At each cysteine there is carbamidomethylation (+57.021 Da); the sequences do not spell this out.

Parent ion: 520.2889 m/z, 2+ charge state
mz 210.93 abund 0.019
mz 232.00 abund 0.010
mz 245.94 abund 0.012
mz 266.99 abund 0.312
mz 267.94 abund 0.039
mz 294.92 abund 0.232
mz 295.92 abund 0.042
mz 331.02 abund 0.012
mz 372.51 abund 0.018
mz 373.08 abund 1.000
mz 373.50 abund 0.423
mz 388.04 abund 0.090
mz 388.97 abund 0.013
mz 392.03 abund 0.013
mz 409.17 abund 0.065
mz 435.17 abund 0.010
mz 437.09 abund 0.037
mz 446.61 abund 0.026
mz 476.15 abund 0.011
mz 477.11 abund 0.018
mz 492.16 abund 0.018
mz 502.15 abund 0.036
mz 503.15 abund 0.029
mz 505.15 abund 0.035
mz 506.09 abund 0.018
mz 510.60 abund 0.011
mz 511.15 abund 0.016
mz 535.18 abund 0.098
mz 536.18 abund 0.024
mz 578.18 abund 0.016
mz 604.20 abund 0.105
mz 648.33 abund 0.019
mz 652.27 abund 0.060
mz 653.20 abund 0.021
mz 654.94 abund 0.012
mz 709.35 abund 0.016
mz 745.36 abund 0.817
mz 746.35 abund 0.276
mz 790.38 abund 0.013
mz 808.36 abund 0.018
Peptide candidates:
1. FFPLFGVGR [very high, 99%]
Formula: C53H74N12O10 | Mass error: -1.8 ppm | Matched intensity: 74% | Cleavages seen: 4 of 8 | Measured neutral mass: 1038.563 Da | Stretches of unproven order: P3-L4, G6-R9
Assignments: 266.99 -> a2, 294.92 -> b2, 373.08 -> y7^2+, 388.04 -> y4, 388.97 -> y4 13C, 446.61 -> y8^2+, 505.15 -> b4, 535.18 -> y5, 536.18 -> y5 13C, 652.27 -> b5, 653.20 -> b5 13C, 745.36 -> y7, 746.35 -> y7 13C

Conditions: The biological source of the sample is Rhizobium cf. leguminosarum. Conditions of this sample: material: whole cell lysate; treatment: sulfoquinovose. enzyme=trypsin. Mass spectrometer: LTQ Orbitrap Elite. Fragmentation method: CID. The fragment scans are low resolution (about ±0.5 m/z).